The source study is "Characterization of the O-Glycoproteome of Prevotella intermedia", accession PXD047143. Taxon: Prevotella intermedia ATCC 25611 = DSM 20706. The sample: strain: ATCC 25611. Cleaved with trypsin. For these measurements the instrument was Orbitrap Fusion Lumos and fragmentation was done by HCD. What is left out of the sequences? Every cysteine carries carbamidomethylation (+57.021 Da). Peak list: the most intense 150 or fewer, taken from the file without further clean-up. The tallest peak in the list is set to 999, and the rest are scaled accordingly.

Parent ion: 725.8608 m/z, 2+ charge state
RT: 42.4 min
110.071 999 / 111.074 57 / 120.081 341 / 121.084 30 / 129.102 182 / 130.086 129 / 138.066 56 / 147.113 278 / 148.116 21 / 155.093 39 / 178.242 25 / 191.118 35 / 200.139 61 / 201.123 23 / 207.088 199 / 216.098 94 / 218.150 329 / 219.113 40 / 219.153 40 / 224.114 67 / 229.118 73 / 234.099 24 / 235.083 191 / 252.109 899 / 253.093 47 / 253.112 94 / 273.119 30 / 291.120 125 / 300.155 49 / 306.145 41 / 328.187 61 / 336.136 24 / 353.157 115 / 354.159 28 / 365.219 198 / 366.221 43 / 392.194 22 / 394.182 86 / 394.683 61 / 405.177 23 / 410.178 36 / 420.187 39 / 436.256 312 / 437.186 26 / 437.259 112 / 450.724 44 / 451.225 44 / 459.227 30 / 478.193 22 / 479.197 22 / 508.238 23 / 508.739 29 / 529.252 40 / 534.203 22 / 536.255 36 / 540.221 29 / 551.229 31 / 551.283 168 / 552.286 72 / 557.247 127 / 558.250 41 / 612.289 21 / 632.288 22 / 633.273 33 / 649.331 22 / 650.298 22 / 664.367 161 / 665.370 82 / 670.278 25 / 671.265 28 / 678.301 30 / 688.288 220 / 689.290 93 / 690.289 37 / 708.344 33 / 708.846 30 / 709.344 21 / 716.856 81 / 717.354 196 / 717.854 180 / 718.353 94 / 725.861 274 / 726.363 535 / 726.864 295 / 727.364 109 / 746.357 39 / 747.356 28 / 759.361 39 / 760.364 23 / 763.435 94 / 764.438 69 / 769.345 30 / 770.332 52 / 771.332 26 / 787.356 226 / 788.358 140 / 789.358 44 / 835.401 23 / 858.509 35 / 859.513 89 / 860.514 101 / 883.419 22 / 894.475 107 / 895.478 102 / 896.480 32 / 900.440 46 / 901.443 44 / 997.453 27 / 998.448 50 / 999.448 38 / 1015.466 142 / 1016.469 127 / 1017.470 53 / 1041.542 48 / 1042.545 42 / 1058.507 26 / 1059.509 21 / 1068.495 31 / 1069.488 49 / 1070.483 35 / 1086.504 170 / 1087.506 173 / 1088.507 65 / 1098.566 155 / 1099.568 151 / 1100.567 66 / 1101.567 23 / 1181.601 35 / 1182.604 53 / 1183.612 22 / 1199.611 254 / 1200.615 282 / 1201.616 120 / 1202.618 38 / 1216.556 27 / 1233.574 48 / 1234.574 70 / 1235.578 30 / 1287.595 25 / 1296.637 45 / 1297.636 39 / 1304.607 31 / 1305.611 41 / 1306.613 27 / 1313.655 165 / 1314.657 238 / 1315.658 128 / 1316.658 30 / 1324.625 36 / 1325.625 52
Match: HNTGFMVLDAFAK, probability 0.99
PTMs: none
Calculated mass: 1449.7075 Da
Error: -0.3 ppm
Explained intensity: 83%
Neutral mass: 1449.707 Da
Matched peaks: y1 (147.113), y2 (218.150), y3 (365.219), y4 (436.256), y5 (551.283), y6 (664.367), y7 (763.435), y8 (894.475), y9 (1041.542), y10 (1098.566), y11 (1199.611), y12 (1313.655), b2 (252.109), b3 (353.157), b4 (410.178), b5 (557.247), b6 (688.288), b7 (787.356), b7^2+ (394.182), b8 (900.440), b8^2+ (450.724), b9 (1015.466), b9^2+ (508.238), b10 (1086.504), b11 (1233.574), b12 (1304.607), y1-H2O (129.102), y1-NH3 (130.086), y2-H2O (200.139), y2-NH3 (201.123), y11-H2O (1181.601), y12-NH3 (1296.637), b2-H2O (234.099), b2-NH3 (235.083), b5-NH3 (540.221), b6-H2O (670.278), b6-NH3 (671.265), b7-H2O (769.345), b7-NH3 (770.332), b8-NH3 (883.419), b9-H2O (997.453), b9-NH3 (998.448), b10-H2O (1068.495), b11-NH3 (1216.556), a2 (224.114), a5 (529.252), a7 (759.361), a10 (1058.507), p-H2O^2+ (716.856), p-NH3^2+ (717.354), p^2+ (725.861), int. AF-CO (191.118), int. NT (216.098), int. AF (219.113), int. LD (229.118), int. NTG (273.119), int. LDA (300.155), int. TGF (306.145), int. VLD (328.187), int. GFM (336.136), int. DAFA (405.177), int. NTGF (420.187), int. TGFM (437.186), int. MVLD (459.227), imm(H) (110.071), imm(F) (120.081), imm(H) M+1 (111.074), imm(F) M+1 (121.084), y1 M+1 (148.116), y2 M+1 (219.153), b2 M+1 (253.112), b3 M+1 (354.159), y3 M+1 (366.221), b7^2+ M+1 (394.683), y4 M+1 (437.259), b8^2+ M+1 (451.225), b9^2+ M+1 (508.739), y5 M+1 (552.286), b5 M+1 (558.250), y6 M+1 (665.370), b6 M+1 (689.290), b6 M+2 (690.289), p-NH3^2+ M+1 (717.854), p-NH3^2+ M+2 (718.353), a7 M+1 (760.364), y7 M+1 (764.438), b7-NH3 M+1 (771.332), b7 M+1 (788.358), b7 M+2 (789.358), y8 M+1 (895.478), y8 M+2 (896.480), b8 M+1 (901.443), b9-NH3 M+1 (999.448), b9 M+1 (1016.469), b9 M+2 (1017.470), y9 M+1 (1042.545), a10 M+1 (1059.509), b10 M+1 (1087.506), b10 M+2 (1088.507), y10 M+1 (1099.568), y10 M+2 (1100.567), y10 M+3 (1101.567), y11 M+1 (1200.615), y11 M+2 (1201.616), y11 M+3 (1202.618), b11 M+1 (1234.574), b11 M+2 (1235.578), y12-NH3 M+1 (1297.636), b12 M+1 (1305.611), b12 M+2 (1306.613), y12 M+1 (1314.657), y12 M+2 (1315.658), y12 M+3 (1316.658)